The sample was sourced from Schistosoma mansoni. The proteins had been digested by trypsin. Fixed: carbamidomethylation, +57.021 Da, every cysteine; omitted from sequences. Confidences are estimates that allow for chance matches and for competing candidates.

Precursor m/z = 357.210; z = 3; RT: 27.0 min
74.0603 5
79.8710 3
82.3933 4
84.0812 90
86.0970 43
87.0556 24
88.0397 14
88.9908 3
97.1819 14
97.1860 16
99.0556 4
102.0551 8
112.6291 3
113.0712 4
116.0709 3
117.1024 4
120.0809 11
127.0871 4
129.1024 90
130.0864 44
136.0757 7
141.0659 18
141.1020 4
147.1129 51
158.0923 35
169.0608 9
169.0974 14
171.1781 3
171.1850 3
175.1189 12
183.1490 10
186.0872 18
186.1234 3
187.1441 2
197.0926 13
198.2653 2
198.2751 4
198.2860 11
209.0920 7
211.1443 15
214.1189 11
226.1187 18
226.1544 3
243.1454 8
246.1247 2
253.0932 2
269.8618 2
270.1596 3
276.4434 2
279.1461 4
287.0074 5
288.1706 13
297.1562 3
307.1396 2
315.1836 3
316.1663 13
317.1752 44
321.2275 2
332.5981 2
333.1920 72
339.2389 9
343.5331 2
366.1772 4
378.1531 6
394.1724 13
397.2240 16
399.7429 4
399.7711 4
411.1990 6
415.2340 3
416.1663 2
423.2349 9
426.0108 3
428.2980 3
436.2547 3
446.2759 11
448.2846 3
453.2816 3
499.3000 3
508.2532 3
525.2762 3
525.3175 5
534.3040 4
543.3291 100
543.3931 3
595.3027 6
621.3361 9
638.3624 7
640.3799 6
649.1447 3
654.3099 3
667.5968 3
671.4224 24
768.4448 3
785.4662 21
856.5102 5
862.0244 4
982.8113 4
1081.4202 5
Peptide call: VNANKPIWK
Confidence in the match: 0.99
Matched intensity: 56%; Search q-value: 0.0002; Precursor neutral mass: 1068.608 Da
What each peak is: y(1) 2+ 74.06, imm K-NH3 84.08, imm L/I 86.10, imm N 87.06, y(1)-H2O 129.10, y(1)-NH3 130.09, y(1) 147.11, a(2) 186.12, b(2)-NH3 197.09, b(2) 214.12, y(2)-H2O 315.18, y(2)-NH3 316.17, y(2) 333.19, int(KPI) 339.24, int(PIW) 397.22, y(3) 446.28, int(NKPI) 453.28, y(4)-H2O 525.32, y(4) 543.33, y(5) 671.42, y(6)-NH3 768.44, y(6) 785.47, y(7) 856.51